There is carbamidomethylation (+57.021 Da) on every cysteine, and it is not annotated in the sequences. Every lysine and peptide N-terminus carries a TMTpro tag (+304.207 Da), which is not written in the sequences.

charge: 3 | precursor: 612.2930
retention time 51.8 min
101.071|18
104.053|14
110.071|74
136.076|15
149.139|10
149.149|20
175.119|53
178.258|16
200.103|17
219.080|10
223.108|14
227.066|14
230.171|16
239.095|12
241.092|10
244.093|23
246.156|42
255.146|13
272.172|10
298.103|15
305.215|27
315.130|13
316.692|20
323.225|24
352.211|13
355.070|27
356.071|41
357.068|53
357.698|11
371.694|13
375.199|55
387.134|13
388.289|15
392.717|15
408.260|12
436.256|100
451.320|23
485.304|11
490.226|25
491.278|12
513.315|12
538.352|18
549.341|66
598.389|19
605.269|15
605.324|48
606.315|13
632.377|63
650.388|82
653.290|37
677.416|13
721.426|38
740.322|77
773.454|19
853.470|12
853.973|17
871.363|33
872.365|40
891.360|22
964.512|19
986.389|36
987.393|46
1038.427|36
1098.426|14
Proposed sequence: MLTAQDMSYDEAR [99%]
Formula: C70[13C]7H124N18[15N]2O27S2
Monoisotopic mass: 1833.8562 Da
Share of listed intensity explained: 51%
Bonds covered: 12 of 12
Protein match: Spectrin beta chain, non-erythrocytic 1 (Sptbn1, Q62261)
Protein's organism: Mus musculus
Observed mass: 1833.857 Da
Explained peaks: imm. Q at 101.071, imm. M at 104.053, imm. Y at 136.076, y1 at 175.119, AQ internal at 200.103, MS internal at 219.080, QD internal at 244.093, y2 at 246.156, cleaved tag at 305.215, AQD internal at 315.130, y3 at 375.199, a1 at 408.260, b1 at 436.256, y4 at 490.226, b2 at 549.341, b3-H2O at 632.377, b3 at 650.388, y5 at 653.290, b4 at 721.426, y6 at 740.322, y7 at 871.363, b6 at 964.512, y8 at 986.389

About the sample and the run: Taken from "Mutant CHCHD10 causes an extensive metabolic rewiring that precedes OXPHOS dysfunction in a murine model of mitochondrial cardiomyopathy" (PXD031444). The specimen is from Mus musculus. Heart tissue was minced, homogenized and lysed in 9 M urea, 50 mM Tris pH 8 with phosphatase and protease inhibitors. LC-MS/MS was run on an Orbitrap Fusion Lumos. Experimental condition: material: heart. The peptides come from proteins digested with trypsin. Recorded with HCD fragmentation (instrument: Orbitrap Fusion Lumos).